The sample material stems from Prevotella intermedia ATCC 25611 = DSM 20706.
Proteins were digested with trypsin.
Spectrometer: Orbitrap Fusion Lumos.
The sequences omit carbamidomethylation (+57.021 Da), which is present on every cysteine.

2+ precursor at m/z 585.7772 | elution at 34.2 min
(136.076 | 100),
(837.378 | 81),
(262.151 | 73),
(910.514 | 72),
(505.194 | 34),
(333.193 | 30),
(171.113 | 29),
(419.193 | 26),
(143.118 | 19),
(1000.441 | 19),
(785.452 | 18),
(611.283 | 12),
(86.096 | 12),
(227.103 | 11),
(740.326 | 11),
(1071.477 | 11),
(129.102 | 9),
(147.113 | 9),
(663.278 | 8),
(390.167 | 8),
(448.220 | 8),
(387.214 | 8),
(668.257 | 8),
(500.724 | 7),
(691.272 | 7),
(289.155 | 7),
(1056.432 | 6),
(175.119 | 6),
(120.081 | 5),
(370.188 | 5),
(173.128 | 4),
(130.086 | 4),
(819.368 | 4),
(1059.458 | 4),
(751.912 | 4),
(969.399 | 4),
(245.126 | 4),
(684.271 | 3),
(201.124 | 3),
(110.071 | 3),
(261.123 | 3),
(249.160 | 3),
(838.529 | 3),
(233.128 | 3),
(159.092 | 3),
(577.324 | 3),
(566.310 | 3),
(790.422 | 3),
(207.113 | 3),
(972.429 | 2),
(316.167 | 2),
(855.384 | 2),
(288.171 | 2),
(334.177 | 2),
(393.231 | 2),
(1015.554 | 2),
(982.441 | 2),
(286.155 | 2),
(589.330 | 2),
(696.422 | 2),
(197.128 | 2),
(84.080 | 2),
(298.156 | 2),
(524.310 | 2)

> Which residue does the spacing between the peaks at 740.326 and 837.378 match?
The spacing comes out at 97.052. That corresponds to proline (P), residue mass 97.053.

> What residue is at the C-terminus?
K, lysine.

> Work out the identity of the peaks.
84.080: imm K-NH3; 129.102: y1-H2O; 130.086: y1-NH3; 136.076: imm Y; 143.118: a2; 147.113: y1; 159.092: imm W; 171.113: b2; 227.103: internal PE; 233.128: internal YP-CO; 261.123: internal YP; 316.167: b3-H2O; 333.193: y2; 334.177: b3; 390.167: internal YPE; 419.193: y6 2+; 448.220: y3; 500.724: y7 2+; 505.194: internal PEYD; 611.283: y4; 691.272: internal PEYDW; 740.326: y5; 819.368: y6-H2O; 837.378: y6; 1000.441: y7; 1071.477: y8

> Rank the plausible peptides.
VAYPEYDWK
Confidence: 99%
Next best: none

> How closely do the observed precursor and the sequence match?
A theoretical m/z of 585.7769 puts the error at +0.4 ppm.

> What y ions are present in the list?
y1, y2, y3, y4, y5, y6, y7 and y8.

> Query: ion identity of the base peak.
The peak at m/z 136.076 is assigned to imm Y, which represents the immonium ion of tyrosine.